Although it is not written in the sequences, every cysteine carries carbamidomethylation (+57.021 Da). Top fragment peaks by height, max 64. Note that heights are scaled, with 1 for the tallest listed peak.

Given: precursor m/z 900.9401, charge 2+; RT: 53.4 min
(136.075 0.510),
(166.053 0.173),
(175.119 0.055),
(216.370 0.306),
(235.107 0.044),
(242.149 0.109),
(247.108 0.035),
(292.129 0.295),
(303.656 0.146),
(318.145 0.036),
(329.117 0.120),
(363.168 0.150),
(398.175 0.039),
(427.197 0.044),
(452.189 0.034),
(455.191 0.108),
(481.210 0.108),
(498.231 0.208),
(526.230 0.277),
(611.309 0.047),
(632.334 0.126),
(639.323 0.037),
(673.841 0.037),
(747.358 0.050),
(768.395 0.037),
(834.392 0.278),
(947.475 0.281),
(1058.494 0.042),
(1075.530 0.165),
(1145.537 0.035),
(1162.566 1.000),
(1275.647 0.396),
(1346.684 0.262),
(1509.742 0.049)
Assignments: [(136.075, "Imm-Y"), (175.119, "y1+"), (235.107, "AY internal"), (242.149, "QL internal"), (292.129, "b3+"), (427.197, "a4+"), (455.191, "b4+"), (498.231, "a5+"), (526.230, "b5+"), (632.334, "y5+"), (673.841, "y12++"), (747.358, "y6+"), (834.392, "y7+"), (947.475, "y8+"), (1058.494, "y9-NH3+"), (1075.530, "y9+"), (1145.537, "y10-NH3+"), (1162.566, "y10+"), (1275.647, "y11+"), (1346.684, "y12+"), (1509.742, "y13+")]
Likeliest peptide: GAYYAISQLSDEEKAR - 99%
Mods: none; Formula: C78H121N21O28; Share of listed intensity explained: 78%; Cleavages seen: 10 of 15; Order taken from the database: G1-Y3, E12-A15

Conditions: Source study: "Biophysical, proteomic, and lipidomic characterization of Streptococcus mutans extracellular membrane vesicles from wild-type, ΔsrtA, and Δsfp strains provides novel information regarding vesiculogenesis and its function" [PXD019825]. In terms of species, the sample is from Streptococcus mutans serotype C. The sample: material: cytoplasmic membrane; medium: Terleckyj defined medium; genotype: wild type. Cleaved with trypsin. Analysis was carried out on Q Exactive HF.